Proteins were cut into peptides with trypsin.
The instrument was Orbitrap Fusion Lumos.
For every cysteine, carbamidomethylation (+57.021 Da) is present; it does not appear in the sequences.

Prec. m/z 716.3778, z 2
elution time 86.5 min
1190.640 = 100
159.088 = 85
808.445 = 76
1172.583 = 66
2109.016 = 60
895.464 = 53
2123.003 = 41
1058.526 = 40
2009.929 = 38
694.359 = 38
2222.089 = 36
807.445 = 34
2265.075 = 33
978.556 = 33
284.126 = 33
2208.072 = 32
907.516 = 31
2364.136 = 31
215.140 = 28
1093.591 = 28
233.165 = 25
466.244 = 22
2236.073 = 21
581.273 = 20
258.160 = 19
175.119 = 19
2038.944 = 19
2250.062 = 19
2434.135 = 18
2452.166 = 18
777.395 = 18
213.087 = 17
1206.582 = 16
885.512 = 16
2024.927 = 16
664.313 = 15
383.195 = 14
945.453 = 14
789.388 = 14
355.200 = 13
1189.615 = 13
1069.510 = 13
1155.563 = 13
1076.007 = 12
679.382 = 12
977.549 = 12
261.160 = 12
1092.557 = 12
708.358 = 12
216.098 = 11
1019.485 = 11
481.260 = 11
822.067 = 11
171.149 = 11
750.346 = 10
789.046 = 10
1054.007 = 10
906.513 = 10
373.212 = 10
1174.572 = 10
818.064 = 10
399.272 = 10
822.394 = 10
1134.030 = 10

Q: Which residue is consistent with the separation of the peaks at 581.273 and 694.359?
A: Measured gap 113.086 versus residue mass 113.084: a match to leucine or isoleucine (L/I).

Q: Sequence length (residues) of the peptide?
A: 12 residues in total.

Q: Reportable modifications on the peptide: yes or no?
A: No, nothing to report.

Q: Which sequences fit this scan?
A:
  EIPDAVLLDQYR (confidence 99%)

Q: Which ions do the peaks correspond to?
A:
- 175.119: y1+
- 215.140: a2+
- 466.244: y3+
- 581.273: y4+
- 694.359: y5+
- 807.445: y6+
- 906.513: y7+
- 977.549: y8+
- 1189.615: y10+

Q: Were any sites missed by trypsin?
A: Zero.